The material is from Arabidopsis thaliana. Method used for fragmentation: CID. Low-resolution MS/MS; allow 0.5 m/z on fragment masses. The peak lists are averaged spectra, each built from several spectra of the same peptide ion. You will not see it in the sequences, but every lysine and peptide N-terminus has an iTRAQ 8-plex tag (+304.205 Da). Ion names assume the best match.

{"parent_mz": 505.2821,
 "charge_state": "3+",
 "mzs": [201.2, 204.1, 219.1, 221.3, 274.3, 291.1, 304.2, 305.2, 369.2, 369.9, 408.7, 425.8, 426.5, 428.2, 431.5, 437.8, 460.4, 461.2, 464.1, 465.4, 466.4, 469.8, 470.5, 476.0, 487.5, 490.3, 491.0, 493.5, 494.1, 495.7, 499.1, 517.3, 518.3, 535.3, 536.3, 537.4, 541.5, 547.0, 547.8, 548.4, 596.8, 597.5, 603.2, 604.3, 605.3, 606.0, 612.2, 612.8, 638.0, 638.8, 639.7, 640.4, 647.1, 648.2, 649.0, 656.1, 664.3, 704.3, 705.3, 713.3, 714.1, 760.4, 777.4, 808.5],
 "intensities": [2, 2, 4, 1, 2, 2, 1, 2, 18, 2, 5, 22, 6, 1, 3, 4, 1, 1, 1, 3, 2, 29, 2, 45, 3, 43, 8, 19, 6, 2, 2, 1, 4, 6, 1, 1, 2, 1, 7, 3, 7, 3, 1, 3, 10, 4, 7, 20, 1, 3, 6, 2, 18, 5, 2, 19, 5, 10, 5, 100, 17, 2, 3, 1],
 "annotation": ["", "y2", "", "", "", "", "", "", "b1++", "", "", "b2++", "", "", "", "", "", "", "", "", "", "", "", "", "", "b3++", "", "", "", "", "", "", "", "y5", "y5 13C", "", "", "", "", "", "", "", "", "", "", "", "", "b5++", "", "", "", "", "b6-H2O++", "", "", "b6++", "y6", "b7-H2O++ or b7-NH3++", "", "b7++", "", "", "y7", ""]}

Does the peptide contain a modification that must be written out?
No, nothing to report.

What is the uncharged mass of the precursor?
1512.824 Da; that is (m/z − 1.00728) times 3.

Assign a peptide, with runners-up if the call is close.
1. KLEDESNA, 99%

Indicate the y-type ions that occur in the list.
y2, y5, y6 and y7.

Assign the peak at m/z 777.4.
Peak at m/z 777.4, assigned y7: the last 7 residues (LEDESNA), charge 1+.

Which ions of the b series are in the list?
b1, b2, b3, b5, b6 and b7.

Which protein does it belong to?
Large ribosomal subunit protein uL10c (RPL10, Q9FY50), residues 213 to 220.